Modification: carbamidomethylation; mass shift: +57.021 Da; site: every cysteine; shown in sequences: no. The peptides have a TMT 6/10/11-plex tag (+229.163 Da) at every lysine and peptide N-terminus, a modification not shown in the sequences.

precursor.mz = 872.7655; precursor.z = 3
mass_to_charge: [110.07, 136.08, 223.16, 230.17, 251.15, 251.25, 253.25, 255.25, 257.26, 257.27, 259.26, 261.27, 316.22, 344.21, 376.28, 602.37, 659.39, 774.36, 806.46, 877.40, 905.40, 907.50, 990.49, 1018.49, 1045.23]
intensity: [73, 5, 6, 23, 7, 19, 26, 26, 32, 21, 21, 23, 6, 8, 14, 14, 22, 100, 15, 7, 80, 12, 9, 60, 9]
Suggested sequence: NWEDMLHLYDYTFGPEK (confident)
Molecular formula: C116[13C]8H176N24[15N]2O34S
Precursor mass error: -1.0 ppm
Share of listed intensity explained: 72%
Protein's organism: Mytilus galloprovincialis
Measured neutral mass: 2615.275 Da
Fragment assignments: {"376.28": "y1+ +K", "602.37": "y3+ +PE", "659.39": "y4+ +G", "806.46": "y5+ +F", "907.50": "y6+ +T", "344.21": "b1+ +N", "774.36": "b4+ +WED", "905.40": "b5+ +M", "1018.49": "b6+ +L", "316.22": "a1+", "877.40": "a5+", "990.49": "a6+", "223.16": "internal-LH-CO", "251.15": "internal-LH", "110.07": "immonium H", "136.08": "immonium Y", "230.17": "cleaved tag"}

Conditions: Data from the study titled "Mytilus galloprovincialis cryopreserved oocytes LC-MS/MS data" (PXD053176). In terms of species, the sample is from Mytilus galloprovincialis. Recorded for this sample: material: oocytes; multiplexed conditions: seawater control, DMSO 1.5 M, ethylene glycol 1.5 M, each cryoprotectant with flash freezing or monitored slow freezing; fraction: 6. Enzyme: trypsin. The mass spectrometer used for acquisition was LTQ Orbitrap Elite.